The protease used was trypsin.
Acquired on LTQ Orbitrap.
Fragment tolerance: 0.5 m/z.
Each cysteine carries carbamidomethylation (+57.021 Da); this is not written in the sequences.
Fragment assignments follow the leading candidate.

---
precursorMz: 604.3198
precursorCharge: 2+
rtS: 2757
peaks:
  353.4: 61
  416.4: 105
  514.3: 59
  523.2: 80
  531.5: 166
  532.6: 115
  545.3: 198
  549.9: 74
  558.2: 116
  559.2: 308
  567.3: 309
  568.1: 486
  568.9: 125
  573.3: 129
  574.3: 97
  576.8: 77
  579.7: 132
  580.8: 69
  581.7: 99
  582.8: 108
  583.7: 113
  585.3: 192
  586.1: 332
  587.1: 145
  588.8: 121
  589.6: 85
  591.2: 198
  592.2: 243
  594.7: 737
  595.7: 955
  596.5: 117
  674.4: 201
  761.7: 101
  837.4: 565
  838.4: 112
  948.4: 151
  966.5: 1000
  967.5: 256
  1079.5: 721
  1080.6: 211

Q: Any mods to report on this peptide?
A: No, none.

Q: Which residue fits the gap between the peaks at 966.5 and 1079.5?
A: Peak-to-peak difference 113.0; matches leucine or isoleucine (L/I), residue mass 113.1.

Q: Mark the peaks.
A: 416.4 y3 +LQR; 545.3 y4 +E; 674.4 y5 +E; 837.4 y6 +Y; 966.5 y7 +E; 1079.5 y8 +I; 353.4 b3-H2O; 595.7 precursor-H2O^2+; 838.4 y6 isotope; 967.5 y7 isotope; 1080.6 y8 isotope

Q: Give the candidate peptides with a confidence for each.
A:
- KIEYEELQR, probability 99%

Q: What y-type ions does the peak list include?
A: y3, y4, y5, y6, y7 and y8.

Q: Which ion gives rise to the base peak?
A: The peak at m/z 966.5 belongs to y7, i.e. the last 7 residues (EYEELQR), charge 1+.

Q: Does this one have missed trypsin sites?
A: 1 missed: after K1.

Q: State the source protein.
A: Folic acid synthesis protein FOL1 (FOL1, P53848), residues 372 to 380.